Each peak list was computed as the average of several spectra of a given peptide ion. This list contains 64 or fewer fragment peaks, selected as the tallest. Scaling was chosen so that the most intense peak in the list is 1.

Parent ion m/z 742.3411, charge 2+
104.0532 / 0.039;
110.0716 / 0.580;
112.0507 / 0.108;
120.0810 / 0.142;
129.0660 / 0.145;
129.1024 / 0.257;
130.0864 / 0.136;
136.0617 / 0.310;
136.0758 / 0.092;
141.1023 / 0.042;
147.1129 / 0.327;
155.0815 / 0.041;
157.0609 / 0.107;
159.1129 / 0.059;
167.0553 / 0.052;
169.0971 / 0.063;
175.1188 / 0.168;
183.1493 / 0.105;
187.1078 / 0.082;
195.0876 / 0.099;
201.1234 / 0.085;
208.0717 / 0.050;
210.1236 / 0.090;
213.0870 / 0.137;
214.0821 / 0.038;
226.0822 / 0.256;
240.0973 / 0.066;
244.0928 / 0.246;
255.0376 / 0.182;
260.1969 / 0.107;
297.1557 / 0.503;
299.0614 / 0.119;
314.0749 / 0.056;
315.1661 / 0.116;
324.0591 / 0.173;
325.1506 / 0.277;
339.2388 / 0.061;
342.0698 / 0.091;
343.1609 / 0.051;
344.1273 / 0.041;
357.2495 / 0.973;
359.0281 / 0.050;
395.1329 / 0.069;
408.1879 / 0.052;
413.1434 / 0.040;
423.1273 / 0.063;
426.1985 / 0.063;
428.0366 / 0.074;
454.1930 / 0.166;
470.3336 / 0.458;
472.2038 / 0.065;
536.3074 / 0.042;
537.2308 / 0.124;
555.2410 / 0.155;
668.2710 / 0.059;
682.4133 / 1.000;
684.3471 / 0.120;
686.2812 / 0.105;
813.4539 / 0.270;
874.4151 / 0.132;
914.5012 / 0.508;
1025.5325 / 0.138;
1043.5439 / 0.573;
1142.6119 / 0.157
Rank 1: SS(+79.97)SVETMPDLPLK, probability 65%; else S(+79.97)SSVETMPDLPLK, probability 30%
Taxon: Escherichia coli
Marked peaks for the first candidate:
104.0532 / 0.039 "imm M";
110.0716 / 0.580 "?";
112.0507 / 0.108 "?";
120.0810 / 0.142 "?";
129.0660 / 0.145 "?";
129.1024 / 0.257 "y1-H2O";
130.0864 / 0.136 "y1-NH3";
136.0617 / 0.310 "?";
136.0758 / 0.092 "?";
141.1023 / 0.042 "?";
147.1129 / 0.327 "y1";
155.0815 / 0.041 "?";
157.0609 / 0.107 "b2-H3PO4";
159.1129 / 0.059 "SV-CO internal";
167.0553 / 0.052 "?";
169.0971 / 0.063 "SV-H2O internal";
175.1188 / 0.168 "?";
183.1493 / 0.105 "?";
187.1078 / 0.082 "SV internal";
195.0876 / 0.099 "?";
201.1234 / 0.085 "?";
208.0717 / 0.050 "?";
210.1236 / 0.090 "?";
213.0870 / 0.137 "PD internal";
214.0821 / 0.038 "?";
226.0822 / 0.256 "?";
240.0973 / 0.066 "?";
244.0928 / 0.246 "b3-H3PO4";
255.0376 / 0.182 "b2";
260.1969 / 0.107 "y2";
297.1557 / 0.503 "?";
299.0614 / 0.119 "?";
314.0749 / 0.056 "a3";
315.1661 / 0.116 "?";
324.0591 / 0.173 "b3-H2O";
325.1506 / 0.277 "?";
339.2388 / 0.061 "y3-H2O";
342.0698 / 0.091 "b3";
343.1609 / 0.051 "b4-H3PO4";
344.1273 / 0.041 "MPD internal";
357.2495 / 0.973 "y3";
359.0281 / 0.050 "?";
395.1329 / 0.069 "?";
408.1879 / 0.052 "?";
413.1434 / 0.040 "?";
423.1273 / 0.063 "b4-H2O";
426.1985 / 0.063 "?";
428.0366 / 0.074 "?";
454.1930 / 0.166 "?";
470.3336 / 0.458 "y4";
472.2038 / 0.065 "b5-H3PO4";
536.3074 / 0.042 "PDLPL internal";
537.2308 / 0.124 "?";
555.2410 / 0.155 "?";
668.2710 / 0.059 "?";
682.4133 / 1.000 "y6";
684.3471 / 0.120 "?";
686.2812 / 0.105 "?";
813.4539 / 0.270 "y7";
874.4151 / 0.132 "?";
914.5012 / 0.508 "y8";
1025.5325 / 0.138 "y9-H2O";
1043.5439 / 0.573 "y9";
1142.6119 / 0.157 "y10"

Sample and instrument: The biological source of the sample is Escherichia coli. The fragments were produced by HCD.